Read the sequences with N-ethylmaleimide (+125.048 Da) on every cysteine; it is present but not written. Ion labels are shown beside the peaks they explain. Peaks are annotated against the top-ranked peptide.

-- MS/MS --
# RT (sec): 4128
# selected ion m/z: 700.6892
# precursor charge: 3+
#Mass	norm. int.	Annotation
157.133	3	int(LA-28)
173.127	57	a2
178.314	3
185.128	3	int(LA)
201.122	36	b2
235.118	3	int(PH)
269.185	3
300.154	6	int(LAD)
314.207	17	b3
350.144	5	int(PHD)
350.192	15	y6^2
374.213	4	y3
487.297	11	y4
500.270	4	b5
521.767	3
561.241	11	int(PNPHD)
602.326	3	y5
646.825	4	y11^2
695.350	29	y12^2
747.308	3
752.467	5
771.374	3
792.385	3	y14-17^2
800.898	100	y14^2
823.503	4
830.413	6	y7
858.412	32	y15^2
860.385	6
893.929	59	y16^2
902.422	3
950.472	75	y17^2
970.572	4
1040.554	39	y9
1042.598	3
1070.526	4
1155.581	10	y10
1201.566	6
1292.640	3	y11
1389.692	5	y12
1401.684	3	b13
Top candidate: SLLADPNPHDPLMPDIAQR
P(correct): 99%
Chemical formula: C91H146N26O29S; Error: -0.6 ppm; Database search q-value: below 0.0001; Observed mass: 2099.046 Da

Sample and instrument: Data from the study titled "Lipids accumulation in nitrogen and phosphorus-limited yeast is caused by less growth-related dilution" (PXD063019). The study covers Yarrowia lipolytica and Rhodotorula toruloides. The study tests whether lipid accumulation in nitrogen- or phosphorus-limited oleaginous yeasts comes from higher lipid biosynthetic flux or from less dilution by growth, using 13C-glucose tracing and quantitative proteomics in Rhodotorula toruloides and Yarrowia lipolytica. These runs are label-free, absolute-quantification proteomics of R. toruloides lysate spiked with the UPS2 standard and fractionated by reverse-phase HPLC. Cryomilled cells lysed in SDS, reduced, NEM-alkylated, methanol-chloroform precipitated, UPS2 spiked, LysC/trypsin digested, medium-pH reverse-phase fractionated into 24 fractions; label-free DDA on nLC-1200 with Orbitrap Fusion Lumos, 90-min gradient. enzyme=trypsin. Fragment ions were generated by HCD.